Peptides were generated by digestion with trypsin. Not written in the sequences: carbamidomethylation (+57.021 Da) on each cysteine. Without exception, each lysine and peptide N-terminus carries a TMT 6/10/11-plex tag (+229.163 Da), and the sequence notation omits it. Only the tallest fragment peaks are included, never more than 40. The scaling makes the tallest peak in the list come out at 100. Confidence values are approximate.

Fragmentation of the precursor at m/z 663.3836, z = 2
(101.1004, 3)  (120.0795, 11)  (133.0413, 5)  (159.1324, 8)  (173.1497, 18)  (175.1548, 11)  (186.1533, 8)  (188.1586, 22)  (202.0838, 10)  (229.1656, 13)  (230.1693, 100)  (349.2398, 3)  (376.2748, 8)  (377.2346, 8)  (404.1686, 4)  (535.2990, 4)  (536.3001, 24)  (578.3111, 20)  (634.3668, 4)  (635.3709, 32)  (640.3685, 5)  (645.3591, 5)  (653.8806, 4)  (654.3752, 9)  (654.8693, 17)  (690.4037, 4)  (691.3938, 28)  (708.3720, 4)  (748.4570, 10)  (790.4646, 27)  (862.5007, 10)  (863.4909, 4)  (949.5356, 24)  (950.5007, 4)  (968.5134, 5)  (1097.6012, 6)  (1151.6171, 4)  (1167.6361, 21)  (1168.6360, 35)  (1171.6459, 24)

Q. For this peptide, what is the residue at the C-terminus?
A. Lysine, K.

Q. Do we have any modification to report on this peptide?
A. No, none to report.

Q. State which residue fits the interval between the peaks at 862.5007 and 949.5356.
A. The separation is 87.0349, consistent with serine (S) at residue mass 87.0320.

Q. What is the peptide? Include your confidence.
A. FSNIVCK [high, 99%]

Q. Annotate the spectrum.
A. [(230.1693, "cleaved tag"), (635.3709, "y3"), (691.3938, "b4"), (790.4646, "b5"), (949.5356, "y6"), (536.3001, "y2"), (578.3111, "b3"), (654.8693, "prec-17(2+)"), (120.0795, "immonium F"), (748.4570, "y4"), (862.5007, "y5"), (202.0838, "internal-SN"), (654.3752, "prec-18(2+)"), (376.2748, "y1"), (377.2346, "b1"), (133.0413, "immonium C(cam)"), (950.5007, "b6"), (349.2398, "a1")]

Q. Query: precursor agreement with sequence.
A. The expected m/z is 663.3862, making the error -4.0 ppm.